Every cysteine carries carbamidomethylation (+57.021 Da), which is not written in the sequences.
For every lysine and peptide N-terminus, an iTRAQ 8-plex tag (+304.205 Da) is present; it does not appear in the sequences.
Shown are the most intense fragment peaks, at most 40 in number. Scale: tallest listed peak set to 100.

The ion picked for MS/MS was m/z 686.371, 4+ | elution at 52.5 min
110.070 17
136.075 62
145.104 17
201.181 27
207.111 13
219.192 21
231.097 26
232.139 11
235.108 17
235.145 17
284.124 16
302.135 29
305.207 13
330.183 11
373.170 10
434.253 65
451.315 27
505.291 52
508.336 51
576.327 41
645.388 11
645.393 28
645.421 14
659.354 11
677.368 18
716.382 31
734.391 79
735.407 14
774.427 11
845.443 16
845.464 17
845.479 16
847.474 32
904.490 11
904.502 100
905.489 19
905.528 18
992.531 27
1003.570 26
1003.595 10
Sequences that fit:
- EAATGLGVVYATEALFAEHGK [99%]
Modifications: only the fixed ones
Molecular formula: C110[13C]14H196N30[15N]2O37
Theoretical neutral mass: 2741.4850 Da
Share of listed intensity explained: 76%
Bonds covered: 14 of 20
Protein match: Glutamate dehydrogenase (Ahy_B01g053515, A0A445ARZ8)
Protein's organism: Arachis hypogaea
Measured neutral mass: 2741.455 Da
Explained peaks: 110.070 -> immonium H, 136.075 -> immonium Y, 207.111 -> int YA-CO, 231.097 -> int TE, 235.108 -> int YA, 284.124 -> int ATE-H2O, 302.135 -> int ATE, 373.170 -> int ATEA, 434.253 -> b1, 451.315 -> y1, 505.291 -> b2, 508.336 -> y2, 576.327 -> b3, 645.393 -> y3, 659.354 -> b4-H2O, 677.368 -> b4, 716.382 -> b5-H2O, 734.391 -> b5, 774.427 -> y4, 845.479 -> y5, 847.474 -> b6, 904.502 -> b7, 992.531 -> y6, 1003.570 -> b8

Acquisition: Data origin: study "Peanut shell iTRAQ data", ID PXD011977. Sample source (organism): Arachis hypogaea. Sample details: run type: fraction series; material: shell; extract: high-pH reversed-phase peptide fraction; itraq channels: mixed treatment conditions. Protease for the digest: trypsin. Analysis was carried out on TripleTOF 5600.